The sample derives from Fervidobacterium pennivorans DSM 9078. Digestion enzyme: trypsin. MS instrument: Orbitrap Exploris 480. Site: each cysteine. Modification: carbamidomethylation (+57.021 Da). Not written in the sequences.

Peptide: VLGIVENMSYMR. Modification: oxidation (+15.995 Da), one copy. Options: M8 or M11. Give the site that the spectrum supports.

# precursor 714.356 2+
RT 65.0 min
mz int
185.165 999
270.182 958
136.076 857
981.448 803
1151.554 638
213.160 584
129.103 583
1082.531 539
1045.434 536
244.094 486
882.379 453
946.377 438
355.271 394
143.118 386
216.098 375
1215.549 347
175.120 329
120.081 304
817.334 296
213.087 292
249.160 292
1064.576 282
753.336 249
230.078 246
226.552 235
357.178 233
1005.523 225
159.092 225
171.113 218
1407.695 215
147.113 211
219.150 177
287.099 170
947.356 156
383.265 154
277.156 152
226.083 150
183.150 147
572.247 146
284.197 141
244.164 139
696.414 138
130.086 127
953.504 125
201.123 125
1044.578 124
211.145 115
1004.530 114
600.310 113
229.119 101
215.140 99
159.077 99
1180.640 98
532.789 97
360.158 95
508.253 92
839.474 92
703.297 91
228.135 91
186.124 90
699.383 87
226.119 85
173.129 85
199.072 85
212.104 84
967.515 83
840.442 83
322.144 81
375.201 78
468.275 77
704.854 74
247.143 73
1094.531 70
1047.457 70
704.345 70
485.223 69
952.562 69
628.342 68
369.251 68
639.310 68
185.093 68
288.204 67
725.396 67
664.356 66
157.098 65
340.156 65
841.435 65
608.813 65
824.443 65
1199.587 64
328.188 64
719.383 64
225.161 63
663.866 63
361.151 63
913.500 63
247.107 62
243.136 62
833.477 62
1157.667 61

On the basis of y3 at 485.223 and y4 at 572.247, the site that fits is M11, not M8. The modification resides on M11; written in full, VLGIVENMSYM(+15.99)R.

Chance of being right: 0.98
Identified fragments: 136.076: imm(Y), 175.120: y1, 185.165: a2, 213.160: b2, 270.182: b3, 284.197: internal LGI, 355.271: a4, 383.265: b4, 485.223: y3, 508.253: y4-CH4SO, 572.247: y4, 703.297: y5, 753.336: y6-CH4SO, 817.334: y6, 882.379: y7-CH4SO, 946.377: y7, 981.448: y8-CH4SO, 1045.434: y8, 1094.531: y9-CH4SO, 1151.554: y10-CH4SO, 1215.549: y10